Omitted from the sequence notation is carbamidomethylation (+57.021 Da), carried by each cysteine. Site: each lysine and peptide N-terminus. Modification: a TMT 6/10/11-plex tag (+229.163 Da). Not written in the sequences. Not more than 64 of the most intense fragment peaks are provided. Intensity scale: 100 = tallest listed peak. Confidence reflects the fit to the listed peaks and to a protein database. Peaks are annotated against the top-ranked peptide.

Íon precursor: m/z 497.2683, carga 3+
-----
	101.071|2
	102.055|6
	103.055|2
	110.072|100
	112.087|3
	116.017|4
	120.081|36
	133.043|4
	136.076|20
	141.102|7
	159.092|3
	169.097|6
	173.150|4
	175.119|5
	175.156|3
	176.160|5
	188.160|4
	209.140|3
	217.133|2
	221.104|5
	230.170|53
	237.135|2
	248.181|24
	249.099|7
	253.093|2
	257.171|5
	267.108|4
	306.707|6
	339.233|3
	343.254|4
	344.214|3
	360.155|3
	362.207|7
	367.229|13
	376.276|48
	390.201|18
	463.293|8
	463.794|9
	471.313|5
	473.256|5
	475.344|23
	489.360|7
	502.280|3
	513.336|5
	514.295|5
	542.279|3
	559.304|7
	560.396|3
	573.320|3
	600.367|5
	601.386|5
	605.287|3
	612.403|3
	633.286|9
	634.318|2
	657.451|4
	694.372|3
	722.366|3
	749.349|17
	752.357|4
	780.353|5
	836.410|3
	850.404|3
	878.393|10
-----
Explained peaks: 110.072 [immonium H], 230.170 [tag ion], 376.276 [y1], 120.081 [immonium F], 475.344 [y2], 390.201 [b1], 749.349 [b4], 878.393 [b5], 249.099 [internal EH-H2O], 362.207 [a1], 306.707 [y3 2+], 102.055 [immonium E], 267.108 [internal EH], 133.043 [immonium C(cam)], 612.403 [y3], 209.140 [internal HV-CO], 360.155 [internal PFD], 634.318 [b3], 237.135 [internal HV]
Assignment: CPFDEHVK [99%]
PTMs: only the fixed ones
Error: +2.0 ppm
Explained intensity: 59%
Bonds covered: 6 of 7
Precursor neutral mass: 1488.783 Da
Specificity: one end was not made by the enzyme
Residues whose order the peaks leave open: P2-F3

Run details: The specimen is from Bos taurus. Naturally occurring bovine mastitis was studied by quantifying milk and serum proteome changes in healthy cows, cows with subclinical mastitis and cows with clinical mastitis. Samples from individual cows were TMT sixplex labelled together with a pooled internal standard and analysed by shotgun LC-MS/MS; these runs are the serum sets. Sample conditions: material: serum. Proteolysis: trypsin. Recorded on Q Exactive.